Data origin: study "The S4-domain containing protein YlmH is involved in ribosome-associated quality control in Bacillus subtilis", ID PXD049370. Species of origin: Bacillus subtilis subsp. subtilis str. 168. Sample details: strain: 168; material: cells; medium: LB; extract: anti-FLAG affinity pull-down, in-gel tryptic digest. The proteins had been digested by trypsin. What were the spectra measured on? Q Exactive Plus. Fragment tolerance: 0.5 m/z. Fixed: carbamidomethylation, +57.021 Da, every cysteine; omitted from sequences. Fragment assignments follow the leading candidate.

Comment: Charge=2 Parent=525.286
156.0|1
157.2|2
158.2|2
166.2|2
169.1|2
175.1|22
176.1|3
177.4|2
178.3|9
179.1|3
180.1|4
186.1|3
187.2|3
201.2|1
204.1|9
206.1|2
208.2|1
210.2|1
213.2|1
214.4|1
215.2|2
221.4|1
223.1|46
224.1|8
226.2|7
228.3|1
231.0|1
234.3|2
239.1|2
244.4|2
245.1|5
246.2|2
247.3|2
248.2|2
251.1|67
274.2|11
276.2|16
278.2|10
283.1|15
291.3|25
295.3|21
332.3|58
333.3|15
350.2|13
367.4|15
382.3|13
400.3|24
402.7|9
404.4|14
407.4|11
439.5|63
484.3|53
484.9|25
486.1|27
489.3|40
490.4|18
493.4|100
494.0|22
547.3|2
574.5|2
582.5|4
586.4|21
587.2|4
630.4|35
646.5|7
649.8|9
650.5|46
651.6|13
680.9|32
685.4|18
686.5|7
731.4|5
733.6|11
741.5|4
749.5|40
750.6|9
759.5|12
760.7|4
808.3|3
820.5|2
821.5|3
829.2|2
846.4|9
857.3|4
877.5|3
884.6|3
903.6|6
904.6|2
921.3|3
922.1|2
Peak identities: 439.5 [y8++]; 650.5 [y6+]; 749.5 [y7+]; 291.3 [y3+]; 400.3 [b4+]; 283.1 [b3-H2O+]; 404.4 [y4+]; 651.6 [y6+ 13C]; 382.3 [b4-H2O+]; 759.5 [b7+]; 274.2 [y3-NH3+ or b5++]; 204.1 [y2+]; 846.4 [b8+]; 750.6 [y7+ 13C]; 646.5 [b6+]; 903.6 [b9+]; 760.7 [b7+ 13C]; 741.5 [b7-H2O+]; 877.5 [y8+]; 187.2 [y2-NH3+]; 547.3 [b5+]; 904.6 [b9+ 13C]
Peptide call: GDKVM[Oxidation]VISGK (prob. 99%)
Molecular formula: C44H80N12O15S | Matched intensity: 29% | Backbone bonds with an ion: 8 of 9 | Protein: Large ribosomal subunit protein uL24 (rplX, P0CI78) | Location: 6-15